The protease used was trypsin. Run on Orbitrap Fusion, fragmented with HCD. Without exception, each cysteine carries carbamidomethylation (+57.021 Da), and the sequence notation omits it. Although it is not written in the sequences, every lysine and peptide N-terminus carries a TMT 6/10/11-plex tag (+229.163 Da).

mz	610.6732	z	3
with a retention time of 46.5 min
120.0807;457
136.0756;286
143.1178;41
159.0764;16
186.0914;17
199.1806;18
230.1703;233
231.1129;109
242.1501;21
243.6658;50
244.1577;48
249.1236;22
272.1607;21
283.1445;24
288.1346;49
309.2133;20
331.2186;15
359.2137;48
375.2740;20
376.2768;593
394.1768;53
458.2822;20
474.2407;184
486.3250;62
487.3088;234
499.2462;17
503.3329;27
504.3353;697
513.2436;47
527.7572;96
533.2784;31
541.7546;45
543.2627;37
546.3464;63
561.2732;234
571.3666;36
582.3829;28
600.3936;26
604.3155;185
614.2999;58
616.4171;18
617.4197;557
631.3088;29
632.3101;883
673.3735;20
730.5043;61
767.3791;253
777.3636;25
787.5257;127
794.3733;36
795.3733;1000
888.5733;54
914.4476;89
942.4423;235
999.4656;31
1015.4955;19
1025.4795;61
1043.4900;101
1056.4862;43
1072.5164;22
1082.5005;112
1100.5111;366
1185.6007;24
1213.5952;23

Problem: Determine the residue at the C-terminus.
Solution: Lysine, K.

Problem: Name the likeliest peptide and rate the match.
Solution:
1) EDSAYFTGILQK (prob. 99%)

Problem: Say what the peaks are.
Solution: y1 = 376.2768, y2 = 504.3353, y3 = 617.4197, y3^2 = 309.2133, y4 = 730.5043, y5 = 787.5257, y6 = 888.5733, b1 = 359.2137, b2 = 474.2407, b3 = 561.2732, b4 = 632.3101, b5 = 795.3733, b6 = 942.4423, b7 = 1043.4900, b8 = 1100.5111, b9 = 1213.5952, y2-H2O = 486.3250, y2-NH3 = 487.3088, y2-NH3^2 = 244.1577, y3-NH3 = 600.3936, b3-H2O = 543.2627, b4-H2O = 614.2999, b5-H2O = 777.3636, b7-H2O = 1025.4795, b8-H2O = 1082.5005, a1 = 331.2186, a3 = 533.2784, a4 = 604.3155, a5 = 767.3791, a6 = 914.4476, a7 = 1015.4955, a8 = 1072.5164, a9 = 1185.6007, internal-SA = 159.0764, internal-FT-H2O = 231.1129, internal-LQ = 242.1501, internal-FT = 249.1236, internal-TGI = 272.1607, F immonium = 120.0807, Y immonium = 136.0756, cleaved tag = 230.1703

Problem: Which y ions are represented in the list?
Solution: y1, y2, y3, y4, y5 and y6.